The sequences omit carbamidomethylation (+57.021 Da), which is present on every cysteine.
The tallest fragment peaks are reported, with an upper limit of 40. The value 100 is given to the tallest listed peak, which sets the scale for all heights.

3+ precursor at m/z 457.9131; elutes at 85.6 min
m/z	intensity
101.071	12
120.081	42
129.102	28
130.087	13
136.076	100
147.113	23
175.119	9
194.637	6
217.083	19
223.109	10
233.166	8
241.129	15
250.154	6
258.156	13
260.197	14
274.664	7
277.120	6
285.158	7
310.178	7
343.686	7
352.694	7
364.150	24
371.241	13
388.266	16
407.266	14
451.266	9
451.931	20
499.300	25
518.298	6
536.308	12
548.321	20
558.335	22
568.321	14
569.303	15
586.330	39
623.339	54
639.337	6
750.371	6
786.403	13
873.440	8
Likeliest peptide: TRLQSYSEFIK
Match probability: 0.99
PTMs: none; Taxon: Saccharomyces cerevisiae; Measured neutral mass: 1370.717 Da
Peak labels: 136.076 is immonium Y, 623.339 is y5, 120.081 is immonium F, 586.330 is b5, 129.102 is y1-18, 499.300 is b4, 364.150 is internal SEF, 147.113 is y1, 558.335 is a5, 217.083 is internal SE, 241.129 is b2-17, 569.303 is b5-17, 568.321 is b5-18, 407.266 is y3, 260.197 is y2, 130.087 is y1-17, 371.241 is b3, 258.156 is b2, 786.403 is y6, 536.308 is y4, 101.071 is immonium Q, 873.440 is y7, 285.158 is b5-17^2, 250.154 is b4^2, 277.120 is internal EF, 518.298 is y4-18

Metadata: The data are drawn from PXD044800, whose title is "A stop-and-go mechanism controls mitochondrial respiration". Sample: Saccharomyces cerevisiae. Digestion of the proteins employed trypsin. The peptides were measured on Orbitrap Exploris 480.